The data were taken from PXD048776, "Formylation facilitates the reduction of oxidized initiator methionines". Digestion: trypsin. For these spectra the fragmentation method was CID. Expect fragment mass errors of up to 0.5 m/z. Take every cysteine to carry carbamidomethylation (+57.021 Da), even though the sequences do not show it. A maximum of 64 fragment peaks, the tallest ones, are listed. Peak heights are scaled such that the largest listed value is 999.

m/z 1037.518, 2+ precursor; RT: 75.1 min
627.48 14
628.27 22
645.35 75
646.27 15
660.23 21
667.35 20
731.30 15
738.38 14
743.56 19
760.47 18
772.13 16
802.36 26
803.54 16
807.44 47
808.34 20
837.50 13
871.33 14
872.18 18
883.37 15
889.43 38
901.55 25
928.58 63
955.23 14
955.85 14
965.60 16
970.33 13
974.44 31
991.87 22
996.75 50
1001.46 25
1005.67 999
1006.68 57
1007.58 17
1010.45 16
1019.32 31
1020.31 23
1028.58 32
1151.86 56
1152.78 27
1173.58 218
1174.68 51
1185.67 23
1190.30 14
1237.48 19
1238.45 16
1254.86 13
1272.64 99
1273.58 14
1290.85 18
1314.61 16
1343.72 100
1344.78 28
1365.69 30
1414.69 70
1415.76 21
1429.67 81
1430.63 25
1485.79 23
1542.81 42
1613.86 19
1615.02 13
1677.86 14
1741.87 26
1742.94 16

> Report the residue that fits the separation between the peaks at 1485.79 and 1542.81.
A residue mass of 57.02, that of glycine (G), matches the observed gap of 57.02.

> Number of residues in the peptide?
20 amino acid residues.

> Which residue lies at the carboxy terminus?
K, that is, lysine.

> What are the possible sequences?
  AM[+15.9949]IEAGAAAVHFEDQLASVK [almost certain]

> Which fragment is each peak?
m/z 645.35: y6
m/z 646.27: y6 isotope
m/z 660.23: b7
m/z 802.36: b9
m/z 803.54: b9 isotope
m/z 807.44: y16^2+
m/z 889.43: y8
m/z 901.55: b10
m/z 928.58: y18^2+
m/z 1028.58: prec-H2O^2+
m/z 1173.58: y10
m/z 1174.68: y10 isotope
m/z 1185.67: b12
m/z 1272.64: y11
m/z 1273.58: y11 isotope
m/z 1314.61: b13
m/z 1343.72: y12
m/z 1344.78: y12 isotope
m/z 1414.69: y13
m/z 1415.76: y13 isotope
m/z 1429.67: b14
m/z 1430.63: b14 isotope
m/z 1485.79: y14
m/z 1542.81: y15
m/z 1741.87: b17